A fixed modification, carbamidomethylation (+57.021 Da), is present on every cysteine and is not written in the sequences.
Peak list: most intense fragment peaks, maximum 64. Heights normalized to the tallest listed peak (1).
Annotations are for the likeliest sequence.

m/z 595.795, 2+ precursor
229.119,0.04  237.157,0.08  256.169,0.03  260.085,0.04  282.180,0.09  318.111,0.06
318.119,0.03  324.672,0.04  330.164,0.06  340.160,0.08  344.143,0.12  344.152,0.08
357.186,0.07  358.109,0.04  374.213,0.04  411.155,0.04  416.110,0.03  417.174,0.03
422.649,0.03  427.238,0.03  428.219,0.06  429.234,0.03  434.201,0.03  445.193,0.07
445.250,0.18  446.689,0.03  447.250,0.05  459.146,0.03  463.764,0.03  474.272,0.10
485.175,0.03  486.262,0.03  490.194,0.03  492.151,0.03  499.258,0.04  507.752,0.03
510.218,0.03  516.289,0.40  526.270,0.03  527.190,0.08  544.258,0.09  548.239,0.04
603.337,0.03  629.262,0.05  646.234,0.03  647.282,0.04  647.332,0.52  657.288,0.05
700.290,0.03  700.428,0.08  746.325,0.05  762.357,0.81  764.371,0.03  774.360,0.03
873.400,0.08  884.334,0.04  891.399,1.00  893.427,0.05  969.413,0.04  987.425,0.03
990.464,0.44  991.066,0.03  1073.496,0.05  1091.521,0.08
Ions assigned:
int. VE 229.119
b3-H2O 282.180
int. DMA 318.111
int. TVE 330.164
int. VED 344.143
y3-NH3 357.186
y3 374.213
y4-H2O 427.238
y4-NH3 428.219
b4 429.234
int. TVED 445.193
y4 445.250
y5-NH3 499.258
y5 516.289
b5 544.258
y6 647.332
b6-H2O 657.288
y7 762.357
y8 891.399
y9 990.464
y10-H2O 1073.496
y10 1091.521
ID: VTVEDMAAQAR (prob. 0.99)
Monoisotopic mass: 1189.5761 Da
Share of listed intensity explained: 71%
Species: Schizosaccharomyces pombe
Neutral mass: 1189.575 Da

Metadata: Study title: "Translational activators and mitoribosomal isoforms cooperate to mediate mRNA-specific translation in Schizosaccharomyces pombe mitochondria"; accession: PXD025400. The biological source of the sample is Schizosaccharomyces pombe 927. The study identifies translational activators (Cbp7, Cbp8) and partners controlling Cytb and Cox1 synthesis in fission yeast mitochondria. cMyc-tagged Cbp7, Mrh5 and Ppr4 were immunoprecipitated from mitochondrial extracts, with an untagged wild type as control, and co-purifying proteins were identified by LC-MS/MS. Sample conditions: material: mitochondria; extract: anti-cMyc immunoprecipitate. Proteolysis: trypsin. Instrument | timsTOF Pro.